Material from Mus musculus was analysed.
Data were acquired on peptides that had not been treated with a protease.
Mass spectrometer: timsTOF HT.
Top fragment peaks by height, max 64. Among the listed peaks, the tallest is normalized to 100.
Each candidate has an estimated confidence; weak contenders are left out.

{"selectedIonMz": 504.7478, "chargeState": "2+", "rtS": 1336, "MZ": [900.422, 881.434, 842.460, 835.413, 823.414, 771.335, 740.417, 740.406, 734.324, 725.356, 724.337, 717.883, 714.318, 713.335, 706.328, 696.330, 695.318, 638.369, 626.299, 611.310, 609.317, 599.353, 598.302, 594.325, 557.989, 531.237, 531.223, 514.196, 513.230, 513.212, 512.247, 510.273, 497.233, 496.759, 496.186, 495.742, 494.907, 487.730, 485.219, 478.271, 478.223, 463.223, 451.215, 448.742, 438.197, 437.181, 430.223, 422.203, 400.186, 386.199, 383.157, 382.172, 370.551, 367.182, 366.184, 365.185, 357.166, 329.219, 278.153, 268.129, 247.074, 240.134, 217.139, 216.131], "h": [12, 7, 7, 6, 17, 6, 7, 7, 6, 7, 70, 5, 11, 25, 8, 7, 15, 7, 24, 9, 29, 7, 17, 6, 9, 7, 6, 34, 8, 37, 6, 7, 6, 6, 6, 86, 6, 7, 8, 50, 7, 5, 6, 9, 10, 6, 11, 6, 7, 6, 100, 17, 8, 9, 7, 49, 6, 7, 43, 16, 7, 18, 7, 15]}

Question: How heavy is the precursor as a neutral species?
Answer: 1007.481 Da, calculated as (m/z − 1.00728) × 2.

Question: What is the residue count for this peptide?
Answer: Peptide length = 9 residues.

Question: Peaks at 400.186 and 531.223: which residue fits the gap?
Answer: The observed gap, 131.037, agrees with the residue mass of methionine (M), 131.040.

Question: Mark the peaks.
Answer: {"278.15": "y2", "365.19": "y3", "478.27": "y4", "609.32": "y5", "724.34": "y6", "823.41": "y7", "400.19": "b4", "531.22": "b5", "430.22": "b8^2", "706.33": "y6-H2O", "268.13": "b3-NH3", "382.17": "b4-H2O", "383.16": "b4-NH3", "513.21": "b5-H2O", "514.20": "b5-NH3", "626.30": "b6-H2O", "713.34": "b7-H2O", "714.32": "b7-NH3", "495.74": "precursor-H2O^2", "247.07": "int. DM", "329.22": "int. ISK"}

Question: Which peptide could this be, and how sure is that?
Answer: QGVDMISKM
Estimated probability: 0.99
Alternatives: none in contention